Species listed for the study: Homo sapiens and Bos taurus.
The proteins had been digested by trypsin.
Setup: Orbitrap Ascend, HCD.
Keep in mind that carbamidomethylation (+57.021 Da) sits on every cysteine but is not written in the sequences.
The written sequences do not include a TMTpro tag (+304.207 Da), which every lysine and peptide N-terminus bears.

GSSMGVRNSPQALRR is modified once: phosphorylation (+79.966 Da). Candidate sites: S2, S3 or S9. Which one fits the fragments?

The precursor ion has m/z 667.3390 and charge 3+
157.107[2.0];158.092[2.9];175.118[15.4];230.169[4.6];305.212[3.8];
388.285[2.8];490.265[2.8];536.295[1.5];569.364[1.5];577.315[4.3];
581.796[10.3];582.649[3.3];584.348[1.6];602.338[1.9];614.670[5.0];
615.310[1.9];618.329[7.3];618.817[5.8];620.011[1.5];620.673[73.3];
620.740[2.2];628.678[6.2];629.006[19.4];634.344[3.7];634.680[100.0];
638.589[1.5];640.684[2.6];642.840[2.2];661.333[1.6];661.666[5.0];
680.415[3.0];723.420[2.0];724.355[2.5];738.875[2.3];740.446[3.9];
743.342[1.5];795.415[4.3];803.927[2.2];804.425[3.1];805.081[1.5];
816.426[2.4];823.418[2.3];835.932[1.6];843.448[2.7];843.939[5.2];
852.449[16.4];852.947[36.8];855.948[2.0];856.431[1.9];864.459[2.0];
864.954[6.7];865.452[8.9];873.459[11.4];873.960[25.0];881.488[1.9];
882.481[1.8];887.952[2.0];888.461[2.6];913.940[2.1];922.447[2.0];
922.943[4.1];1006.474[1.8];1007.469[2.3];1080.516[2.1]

Take b(7)++ at 490.265, b(5) at 724.355 and b(6) at 823.418: this evidence fits S9 and not S3. Compatible with b(7)++ at 490.265, b(5) at 724.355 and b(6) at 823.418: S9. Not compatible: S2. With the modification at S9, the peptide reads GSSMGVRNS(+79.97)PQALRR.

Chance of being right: 0.99
Explained peaks: 175.118 -> y(1), 740.446 -> y(6), 536.295 -> b(3), 724.355 -> b(5), 823.418 -> b(6), 490.265 -> b(7)++, 743.342 -> b(11)++, 157.107 -> y(1)-H2O, 158.092 -> y(1)-NH3, 723.420 -> y(6)-NH3, 581.796 -> b(9)-H3PO4++, 864.459 -> b(14)-H3PO4++, 634.680 -> p-H3PO4+++, 661.333 -> p-H2O+++, 661.666 -> p-NH3+++, 305.212 -> cleaved tag